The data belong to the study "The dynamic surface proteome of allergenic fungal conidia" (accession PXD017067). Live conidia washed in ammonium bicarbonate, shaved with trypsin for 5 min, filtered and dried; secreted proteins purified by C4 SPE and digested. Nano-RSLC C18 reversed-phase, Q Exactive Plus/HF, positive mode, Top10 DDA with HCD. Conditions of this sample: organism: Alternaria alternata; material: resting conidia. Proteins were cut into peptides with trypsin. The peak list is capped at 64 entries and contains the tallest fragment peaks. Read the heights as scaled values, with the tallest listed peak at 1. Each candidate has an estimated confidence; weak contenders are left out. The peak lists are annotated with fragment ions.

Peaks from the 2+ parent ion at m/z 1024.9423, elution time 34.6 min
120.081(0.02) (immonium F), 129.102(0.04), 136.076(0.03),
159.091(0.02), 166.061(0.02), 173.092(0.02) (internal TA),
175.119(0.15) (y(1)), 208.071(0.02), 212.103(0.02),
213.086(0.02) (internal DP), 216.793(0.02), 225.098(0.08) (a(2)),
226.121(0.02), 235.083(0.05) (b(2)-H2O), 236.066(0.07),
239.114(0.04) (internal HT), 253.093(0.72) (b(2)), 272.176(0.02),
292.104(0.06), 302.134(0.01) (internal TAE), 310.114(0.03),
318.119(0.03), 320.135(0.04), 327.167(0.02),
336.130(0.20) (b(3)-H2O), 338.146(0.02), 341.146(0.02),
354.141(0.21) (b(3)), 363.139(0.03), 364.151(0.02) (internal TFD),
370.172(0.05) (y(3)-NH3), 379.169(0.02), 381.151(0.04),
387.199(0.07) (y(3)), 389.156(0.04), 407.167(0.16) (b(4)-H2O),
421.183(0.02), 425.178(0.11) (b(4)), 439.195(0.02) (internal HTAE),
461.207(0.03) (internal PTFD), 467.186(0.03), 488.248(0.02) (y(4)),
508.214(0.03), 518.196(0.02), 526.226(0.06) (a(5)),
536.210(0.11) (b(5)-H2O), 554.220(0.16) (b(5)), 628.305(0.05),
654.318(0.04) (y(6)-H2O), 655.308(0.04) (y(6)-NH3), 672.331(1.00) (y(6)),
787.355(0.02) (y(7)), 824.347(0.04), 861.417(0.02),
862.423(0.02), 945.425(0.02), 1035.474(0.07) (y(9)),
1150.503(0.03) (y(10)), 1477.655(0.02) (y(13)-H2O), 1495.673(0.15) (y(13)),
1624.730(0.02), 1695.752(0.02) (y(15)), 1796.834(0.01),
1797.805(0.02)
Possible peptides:
#1 DHTAEPTFDTFDPSTPDR - secure
Elemental formula: C88H125N23O34
Backbone bonds with an ion: 11 of 17
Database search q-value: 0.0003
Measured neutral mass: 2047.870 Da
Order not shown by the fragments: D1-H2, P6-F8, T10-F11, P13-S14, P16-D17